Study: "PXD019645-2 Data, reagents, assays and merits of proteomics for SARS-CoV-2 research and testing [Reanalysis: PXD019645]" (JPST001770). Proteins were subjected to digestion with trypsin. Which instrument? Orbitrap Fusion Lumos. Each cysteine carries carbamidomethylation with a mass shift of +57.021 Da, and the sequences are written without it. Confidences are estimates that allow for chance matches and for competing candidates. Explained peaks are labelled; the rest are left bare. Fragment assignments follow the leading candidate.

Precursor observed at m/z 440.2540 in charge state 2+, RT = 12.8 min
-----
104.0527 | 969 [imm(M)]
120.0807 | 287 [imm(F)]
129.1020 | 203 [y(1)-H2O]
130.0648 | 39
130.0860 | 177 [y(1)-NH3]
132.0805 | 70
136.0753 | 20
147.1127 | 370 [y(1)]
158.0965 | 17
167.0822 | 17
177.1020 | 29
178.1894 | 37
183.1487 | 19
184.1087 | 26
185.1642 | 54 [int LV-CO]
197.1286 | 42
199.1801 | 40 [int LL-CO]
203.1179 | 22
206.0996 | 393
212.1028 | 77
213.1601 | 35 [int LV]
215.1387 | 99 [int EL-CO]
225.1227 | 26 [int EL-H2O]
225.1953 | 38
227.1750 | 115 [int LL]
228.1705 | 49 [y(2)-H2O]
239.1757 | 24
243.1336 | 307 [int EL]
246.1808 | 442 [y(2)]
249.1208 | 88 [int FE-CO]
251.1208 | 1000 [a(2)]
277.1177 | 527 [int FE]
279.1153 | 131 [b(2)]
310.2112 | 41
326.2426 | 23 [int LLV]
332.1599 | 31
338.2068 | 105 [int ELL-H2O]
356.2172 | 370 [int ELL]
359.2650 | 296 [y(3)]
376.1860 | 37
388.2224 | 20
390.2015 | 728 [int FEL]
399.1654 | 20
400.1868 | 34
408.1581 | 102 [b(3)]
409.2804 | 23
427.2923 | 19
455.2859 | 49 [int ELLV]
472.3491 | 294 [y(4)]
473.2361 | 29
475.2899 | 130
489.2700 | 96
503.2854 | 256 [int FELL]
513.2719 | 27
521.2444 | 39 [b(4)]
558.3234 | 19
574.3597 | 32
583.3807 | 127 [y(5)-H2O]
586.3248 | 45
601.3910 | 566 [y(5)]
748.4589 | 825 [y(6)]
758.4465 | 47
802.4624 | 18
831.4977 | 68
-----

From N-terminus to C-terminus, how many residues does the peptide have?
7 residues.

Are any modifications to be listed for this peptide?
The answer is no.

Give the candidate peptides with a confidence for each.
MFELLVK
Reliability: 99%

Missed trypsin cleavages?
None were missed.

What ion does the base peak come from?
Peak m/z 251.1208 -> a(2): the first 2 residues (MF), charge 1+, minus CO.

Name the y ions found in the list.
y1, y2, y3, y4, y5 and y6.